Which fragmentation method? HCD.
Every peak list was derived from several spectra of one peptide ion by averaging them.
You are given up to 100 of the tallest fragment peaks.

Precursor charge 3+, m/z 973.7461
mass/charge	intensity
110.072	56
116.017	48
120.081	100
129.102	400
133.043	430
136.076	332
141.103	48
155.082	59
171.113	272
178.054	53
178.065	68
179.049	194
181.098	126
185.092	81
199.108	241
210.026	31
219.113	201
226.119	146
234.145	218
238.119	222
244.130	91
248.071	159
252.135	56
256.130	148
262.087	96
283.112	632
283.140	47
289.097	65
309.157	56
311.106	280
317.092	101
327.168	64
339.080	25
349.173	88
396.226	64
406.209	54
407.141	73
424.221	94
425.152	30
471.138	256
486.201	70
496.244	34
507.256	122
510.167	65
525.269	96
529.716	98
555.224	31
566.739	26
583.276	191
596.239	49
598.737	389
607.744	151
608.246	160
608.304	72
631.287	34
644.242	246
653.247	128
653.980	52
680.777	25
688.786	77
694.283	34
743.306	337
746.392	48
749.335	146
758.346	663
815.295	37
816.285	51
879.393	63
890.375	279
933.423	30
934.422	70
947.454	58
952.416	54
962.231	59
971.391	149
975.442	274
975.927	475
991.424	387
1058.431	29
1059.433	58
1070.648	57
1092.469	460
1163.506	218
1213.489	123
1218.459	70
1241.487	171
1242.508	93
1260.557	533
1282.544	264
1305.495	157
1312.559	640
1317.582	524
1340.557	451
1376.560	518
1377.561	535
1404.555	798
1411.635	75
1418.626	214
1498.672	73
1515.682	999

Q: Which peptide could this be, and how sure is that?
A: M(ox)YC(cam)C(cam)ALRSC(cam)SVPTGPATTFC(cam)SFDKS
Confidence: 0.99

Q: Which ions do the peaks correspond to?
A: 1515.682: y14 | 1404.555: b11 | 758.346: y14(2+) | 283.112: a2 | 1377.561: a11 iso1 | 1260.557: y11 | 1317.582: y12 | 1376.560: a11 | 1092.469: y9 | 1340.557: b11-CH4SO | 133.043: immonium C(cam) | 991.424: y8 | 743.306: y6 | 136.076: immonium Y | 311.106: b2 | 890.375: y7 | 171.113: internal-PT-CO | 471.138: b3 | 644.242: b10-H2O(2+) | 199.108: internal-PT | 238.119: internal-PTG-H2O | 234.145: y2 | 1163.506: y10 | 1418.626: y13 | 583.276: y5 | 1241.487: b10-CH4SO | 248.071: internal-SC(cam) | 1305.495: b10 | 971.391: b7 | 256.130: internal-PTG | 226.119: internal-GPA | 749.335: y14-H2O(2+) | 653.247: b10(2+) | 181.098: internal-PT-H2O | 120.081: immonium F | 529.716: b8(2+) | 525.269: internal-PTGPAT | 424.221: internal-PTGPA | 1242.508: b10-CH4SO iso1 | 244.130: internal-DK | 349.173: y3 | 407.141: b3-CH4SO | 1218.459: b9 | 486.201: b7(2+) | 510.167: internal-C(cam)SFD | 327.168: internal-TGPA | 155.082: internal-GP | 952.416: precursor-CH4SO(3+) | 815.295: b6 | 496.244: y4 | 1058.431: b8

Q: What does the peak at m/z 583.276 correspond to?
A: That peak, m/z 583.276, is y5: the last 5 residues (SFDKS), charge 1+.

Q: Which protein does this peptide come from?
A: Keratin-associated protein 3-1 (KRTAP3-1, Q9BYR8), residues 1 to 25.

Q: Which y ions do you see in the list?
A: y2, y3, y4, y5, y6, y7, y8, y9, y10, y11, y12, y13 and y14.